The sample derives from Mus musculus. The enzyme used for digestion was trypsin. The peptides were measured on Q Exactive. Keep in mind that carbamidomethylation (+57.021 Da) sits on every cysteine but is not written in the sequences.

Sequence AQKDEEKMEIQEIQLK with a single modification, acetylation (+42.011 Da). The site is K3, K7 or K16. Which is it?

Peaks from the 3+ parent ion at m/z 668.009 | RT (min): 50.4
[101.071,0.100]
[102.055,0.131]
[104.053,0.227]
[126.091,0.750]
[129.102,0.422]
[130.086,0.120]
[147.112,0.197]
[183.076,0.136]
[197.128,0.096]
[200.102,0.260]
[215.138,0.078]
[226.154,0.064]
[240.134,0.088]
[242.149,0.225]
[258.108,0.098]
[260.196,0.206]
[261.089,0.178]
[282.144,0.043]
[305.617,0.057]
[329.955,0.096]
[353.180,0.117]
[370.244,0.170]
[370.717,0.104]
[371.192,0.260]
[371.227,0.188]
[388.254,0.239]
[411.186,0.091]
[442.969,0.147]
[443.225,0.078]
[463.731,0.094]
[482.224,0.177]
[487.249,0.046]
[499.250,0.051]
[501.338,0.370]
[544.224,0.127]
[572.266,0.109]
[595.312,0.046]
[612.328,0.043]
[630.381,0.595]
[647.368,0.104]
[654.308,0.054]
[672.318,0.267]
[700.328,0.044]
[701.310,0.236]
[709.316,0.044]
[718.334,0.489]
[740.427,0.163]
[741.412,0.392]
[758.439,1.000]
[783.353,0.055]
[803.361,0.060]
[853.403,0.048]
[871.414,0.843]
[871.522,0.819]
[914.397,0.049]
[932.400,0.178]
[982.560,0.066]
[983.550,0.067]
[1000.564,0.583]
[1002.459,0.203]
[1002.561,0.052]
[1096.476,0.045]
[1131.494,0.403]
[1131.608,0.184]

So it is K7: AQKDEEK[Acetyl]MEIQEIQLK. The assignment to K7 agrees with b4 at 443.225, b5 at 572.266 and b6 at 701.310, while the assignment to K3 does not. There is a fit between y6 at 758.439, b7 at 871.414 and y7 at 871.522 and K7, and none between y6 at 758.439, b7 at 871.414 and y7 at 871.522 and K16.

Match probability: 99%
Peak assignments:
* 147.112 = y1
* 260.196 = y2
* 388.254 = y3
* 501.338 = y4
* 630.381 = y5
* 758.439 = y6
* 871.522 = y7
* 1000.564 = y8
* 1131.608 = y9
* 200.102 = b2
* 443.225 = b4
* 572.266 = b5
* 701.310 = b6
* 871.414 = b7
* 1002.459 = b8
* 1131.494 = b9
* 129.102 = y1-H2O
* 130.086 = y1-NH3
* 370.244 = y3-H2O
* 371.227 = y3-NH3
* 740.427 = y6-H2O
* 741.412 = y6-NH3
* 370.717 = y6-H2O++
* 982.560 = y8-H2O
* 183.076 = b2-NH3
* 853.403 = b7-H2O
* 242.149 = IQ internal
* 258.108 = QE internal
* 261.089 = ME internal
* 353.180 = EIQ-H2O internal
* 371.192 = EIQ internal
* 499.250 = QEIQ internal
* 544.224 = DEEK[Acetyl] internal
* 101.071 = Imm-Q
* 102.055 = Imm-E
* 104.053 = Imm-M
* 126.091 = Imm-K(ac)-NH3